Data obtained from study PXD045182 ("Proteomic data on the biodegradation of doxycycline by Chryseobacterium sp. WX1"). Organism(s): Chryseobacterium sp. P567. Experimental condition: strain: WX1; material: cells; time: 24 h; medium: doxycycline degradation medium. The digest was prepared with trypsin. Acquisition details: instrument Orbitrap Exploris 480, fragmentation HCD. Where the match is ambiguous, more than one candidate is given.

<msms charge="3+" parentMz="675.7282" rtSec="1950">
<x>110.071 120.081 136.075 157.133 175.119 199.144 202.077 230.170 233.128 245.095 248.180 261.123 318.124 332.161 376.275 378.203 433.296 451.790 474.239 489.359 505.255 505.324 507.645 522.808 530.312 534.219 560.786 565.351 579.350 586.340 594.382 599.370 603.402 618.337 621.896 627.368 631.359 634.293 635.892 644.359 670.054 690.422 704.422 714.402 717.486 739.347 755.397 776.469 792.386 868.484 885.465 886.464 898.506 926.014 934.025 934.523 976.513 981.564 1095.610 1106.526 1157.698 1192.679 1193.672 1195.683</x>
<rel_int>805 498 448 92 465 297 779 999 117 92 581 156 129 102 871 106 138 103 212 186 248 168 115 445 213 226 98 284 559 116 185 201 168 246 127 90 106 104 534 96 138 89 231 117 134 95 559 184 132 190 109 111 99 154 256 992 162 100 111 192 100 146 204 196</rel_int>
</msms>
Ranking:
  (+229.16)-EDK(+229.16)VNLIHIAVC(+57.02)R (0.99)
Modifications: a TMT 6/10/11-plex tag on the N-terminus, a TMT 6/10/11-plex tag on K3 and carbamidomethylation on C12
Calculated mass: 2024.1607 Da
Intensity explained: 39%
Observed mass: 2024.163 Da
Residues the ladder does not order: E1-D2, K3-V4, A10-C12
Marked peaks:
ion	m/z
imm(H)	110.07
y1	175.12
intact tag	230.17
y2-NH3	318.12
y6(2+)	378.20
b2	474.24
y4	505.26
b5(2+)	522.81
b6(2+)	579.35
y5	618.34
b7(2+)	635.89
precursor-NH3(3+)	670.05
b8(2+)	704.42
y6	755.40
y11(2+)	776.47
y7	868.48
y8	981.56
y9	1095.61
b6	1157.70